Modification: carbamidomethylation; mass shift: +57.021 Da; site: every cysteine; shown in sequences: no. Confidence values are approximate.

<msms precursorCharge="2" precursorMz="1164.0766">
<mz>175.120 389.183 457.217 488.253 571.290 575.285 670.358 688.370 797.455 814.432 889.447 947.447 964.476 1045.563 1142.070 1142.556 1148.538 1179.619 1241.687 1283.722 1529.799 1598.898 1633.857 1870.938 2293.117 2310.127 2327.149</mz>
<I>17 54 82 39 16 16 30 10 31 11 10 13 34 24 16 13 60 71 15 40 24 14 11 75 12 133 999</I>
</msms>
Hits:
  RGQDGTFTVADVGSLNGTYVNR [0.60]
Identified fragments: 175.120 y1, 457.217 b4, 1148.538 b11, 1179.619 y11, 1870.938 y18, 2327.149 precursor

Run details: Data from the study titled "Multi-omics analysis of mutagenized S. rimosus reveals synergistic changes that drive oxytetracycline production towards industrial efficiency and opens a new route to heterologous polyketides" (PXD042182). The sample is from Streptomyces rimosus subsp. rimosus. Sample conditions: material: cells. The sample was digested using trypsin. Data acquired on Q Exactive HF. Fragment m/z values are singly charged equivalents where a charge could be assigned, and as recorded otherwise.